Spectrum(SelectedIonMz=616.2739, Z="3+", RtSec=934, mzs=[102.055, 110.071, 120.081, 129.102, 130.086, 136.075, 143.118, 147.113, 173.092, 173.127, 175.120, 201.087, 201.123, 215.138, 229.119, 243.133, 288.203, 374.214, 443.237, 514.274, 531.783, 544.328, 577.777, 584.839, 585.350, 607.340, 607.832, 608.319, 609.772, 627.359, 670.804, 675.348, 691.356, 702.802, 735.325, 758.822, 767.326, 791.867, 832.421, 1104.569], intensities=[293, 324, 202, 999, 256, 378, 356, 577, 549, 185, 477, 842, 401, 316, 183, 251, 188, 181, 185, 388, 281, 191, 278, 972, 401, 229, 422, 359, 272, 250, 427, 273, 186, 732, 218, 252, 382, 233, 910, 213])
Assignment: AEIEGEMGDSHM[+15.9949]GLQAR (0.80) or AEIEGEM[+15.9949]GDSHMGLQAR (0.15)
Protein: Protein RecA (recA, P45383); Residues: 152-168; Species: Vibrio cholerae; Neutral mass: 1845.800 Da
Fragment matches for the leading candidate: b2 201.087, y13^2+ 702.802, a2 173.092, y1 175.120, y13-64^2+ 670.804, y14^2+ 767.326, imm H 110.071, imm E 102.055, y11-64^2+ 577.777, y11^2+ 609.772, y6-64 627.359, y14-64^2+ 735.325, y6 691.356, y3 374.214

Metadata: Material from Vibrio cholerae O1 biovar El Tor str. N16961 was analysed. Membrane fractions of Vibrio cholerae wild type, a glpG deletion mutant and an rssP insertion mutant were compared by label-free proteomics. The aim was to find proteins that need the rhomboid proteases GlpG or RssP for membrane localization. The sample: strain: N16961; material: membrane fraction; fraction: gel band 10. Cleavage enzyme: trypsin. Tandem mass spectra were obtained on Orbitrap Fusion Lumos.